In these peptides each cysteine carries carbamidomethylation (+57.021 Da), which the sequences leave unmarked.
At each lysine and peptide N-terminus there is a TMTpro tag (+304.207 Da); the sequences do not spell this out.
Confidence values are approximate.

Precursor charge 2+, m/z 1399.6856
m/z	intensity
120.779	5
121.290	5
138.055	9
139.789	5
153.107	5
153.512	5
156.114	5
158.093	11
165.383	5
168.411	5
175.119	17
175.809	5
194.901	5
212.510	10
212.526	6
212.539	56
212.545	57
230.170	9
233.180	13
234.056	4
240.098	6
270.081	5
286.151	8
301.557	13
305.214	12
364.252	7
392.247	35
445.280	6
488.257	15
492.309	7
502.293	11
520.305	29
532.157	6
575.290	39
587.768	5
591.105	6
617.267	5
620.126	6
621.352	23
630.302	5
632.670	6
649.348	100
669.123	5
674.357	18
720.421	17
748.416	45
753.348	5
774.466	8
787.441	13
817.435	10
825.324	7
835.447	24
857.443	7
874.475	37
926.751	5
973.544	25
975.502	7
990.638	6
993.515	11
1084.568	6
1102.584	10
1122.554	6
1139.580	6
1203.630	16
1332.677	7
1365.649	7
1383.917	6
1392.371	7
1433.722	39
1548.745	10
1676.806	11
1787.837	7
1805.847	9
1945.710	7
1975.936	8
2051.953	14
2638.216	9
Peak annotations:
ion	m/z
y(1) +R	175.119
y(4) +GQQ	488.257
y(5) +S	575.290
y(6) +V	674.357
y(7) +L	787.441
y(8) +S	874.475
y(9) +V	973.544
y(10) +E	1102.584
y(11) +T	1203.630
y(12) +E	1332.677
y(13) +T	1433.722
y(14) +D	1548.745
y(15) +Q	1676.806
y(16) +E	1805.847
b(1) +S	392.247
b(2) +Q	520.305
b(3) +E	649.348
b(4) +V	748.416
b(5) +S	835.447
b(7) +GT	993.515
b(8) +E	1122.554
b(10) +QD	1365.649
y(1)-17	158.093
y(2)-17	286.151
y(8)-17	857.443
y(10)-18	1084.568
y(16)-18	1787.837
b(2)-18	502.293
b(5)-18	817.435
b(7)-18	975.502
a(1)	364.252
a(2)	492.309
a(3)	621.352
a(4)	720.421
whole tag	305.214
Possible sequences:
1. SQEVSGTEQDTETEVSLVSGQQR	almost certain, 99%
Calculated monoisotopic mass: 2797.3538 Da
Share of listed intensity explained: 64%
Backbone bonds with an ion: 19 of 22
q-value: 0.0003
Stretches of unproven order: G6-T7, G20-Q22

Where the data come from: Origin (species): Rattus norvegicus. Experimental condition: material: whole brain. Enzymatic digestion was performed using trypsin. Precursors were fragmented using HCD; instrument: Orbitrap Fusion.